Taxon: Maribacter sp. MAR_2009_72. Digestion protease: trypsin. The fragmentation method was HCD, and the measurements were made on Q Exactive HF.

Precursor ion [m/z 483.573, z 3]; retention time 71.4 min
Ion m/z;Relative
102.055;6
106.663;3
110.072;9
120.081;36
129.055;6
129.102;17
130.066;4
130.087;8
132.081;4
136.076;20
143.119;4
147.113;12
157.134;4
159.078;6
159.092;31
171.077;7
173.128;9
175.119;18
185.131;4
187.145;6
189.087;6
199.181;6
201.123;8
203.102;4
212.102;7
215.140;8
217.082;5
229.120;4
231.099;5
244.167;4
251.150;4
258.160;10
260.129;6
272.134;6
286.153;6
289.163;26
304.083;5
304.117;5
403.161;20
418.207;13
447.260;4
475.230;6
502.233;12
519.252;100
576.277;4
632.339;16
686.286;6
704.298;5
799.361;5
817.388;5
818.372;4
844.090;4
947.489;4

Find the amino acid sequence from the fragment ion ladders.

Since the precursor at m/z 483.573 has charge 3+, its neutral mass is 1447.697 Da.

The y-ion series, read from the C-terminus, with a start of 19.018 (water plus a proton):
y1 175.119: +156.101 = R
y2 289.163: +114.044 = N
y3 418.207: +129.044 = E
y4 519.252: +101.045 = T
y5 632.339: +113.087 = L/I
y ion 947.489: +315.150 = a stretch that the mass alone does not identify
Remainder from the last y ion to MH+: 501.22 = a stretch that the mass alone does not identify

For the b series, read from the N-terminus and start from a proton (1.007):
b2 217.082: +216.075 = perhaps C + L/I, or D + T, or E + S (order unknown)
b3 403.161: +186.079 = W
b4 502.233: +99.072 = V
b6 704.298: +202.065 = perhaps A + M, or C + V, or D + S (order unknown)
b7 817.388: +113.090 = L/I

What the steps support is <gap 216.075>WV<gap 202.065>LLTENR; they leave the rest open. Mass does not tell L from I, so L stands for either.

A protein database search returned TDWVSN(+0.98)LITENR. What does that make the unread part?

The gap of 216.075 is TD, calculated 216.075.
The gap of 202.065 is SN(+0.98), calculated 202.059.
Calculated mass 1447.694 Da; observed 1447.697 Da.

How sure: 0.98
Annotated peaks:
102.055	E immonium
159.092	W immonium
175.119	y(1)
187.145	int. IT-CO
189.087	a(2)
201.123	int. N(+0.98)L-CO
203.102	int. TE-CO
215.140	int. IT
217.082	b(2)
229.120	int. N(+0.98)L
231.099	int. TE
258.160	int. WV-CO
260.129	y(4)^2
272.134	y(2)-NH3
286.153	int. WV
289.163	y(2)
403.161	b(3)
418.207	y(3)
502.233	b(4)
519.252	y(4)
632.339	y(5)
686.286	b(6)-H2O
704.298	b(6)
799.361	b(7)-H2O
817.388	b(7)
947.489	y(8)